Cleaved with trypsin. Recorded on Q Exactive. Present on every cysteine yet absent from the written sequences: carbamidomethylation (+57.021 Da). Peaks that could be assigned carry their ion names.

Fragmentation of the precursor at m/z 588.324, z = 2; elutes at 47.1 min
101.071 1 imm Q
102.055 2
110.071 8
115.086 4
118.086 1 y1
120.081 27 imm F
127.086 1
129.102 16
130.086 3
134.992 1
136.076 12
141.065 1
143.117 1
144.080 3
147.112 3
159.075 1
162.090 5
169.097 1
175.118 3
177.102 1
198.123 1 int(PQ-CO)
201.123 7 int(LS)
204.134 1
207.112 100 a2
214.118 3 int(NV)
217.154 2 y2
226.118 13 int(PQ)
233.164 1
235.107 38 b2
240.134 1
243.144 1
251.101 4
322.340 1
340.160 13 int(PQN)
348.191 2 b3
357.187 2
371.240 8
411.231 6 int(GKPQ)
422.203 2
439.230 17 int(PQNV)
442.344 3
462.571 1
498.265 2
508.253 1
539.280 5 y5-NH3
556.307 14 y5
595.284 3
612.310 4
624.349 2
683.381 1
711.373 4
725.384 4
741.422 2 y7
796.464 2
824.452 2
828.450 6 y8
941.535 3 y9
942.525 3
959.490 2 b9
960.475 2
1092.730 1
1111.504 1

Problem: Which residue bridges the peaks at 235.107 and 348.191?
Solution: A residue mass of 113.084, that of leucine or isoleucine (L/I), matches the observed gap of 113.084.

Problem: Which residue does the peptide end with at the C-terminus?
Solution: Valine (V).

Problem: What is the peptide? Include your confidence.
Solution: SFLSGKPQNVV
P(correct): 0.99

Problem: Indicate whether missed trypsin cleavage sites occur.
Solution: None present.

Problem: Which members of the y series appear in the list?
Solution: y1, y2, y5, y7, y8 and y9.

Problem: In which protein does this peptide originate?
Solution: Glycerate dehydrogenase (HMPREF9195_02296, A0AA87TE26, Treponema medium), residues 307 to 317.

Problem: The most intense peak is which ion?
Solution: The peak at m/z 207.112 is the ion a2, which here means the first 2 residues (SF), charge 1+, minus CO.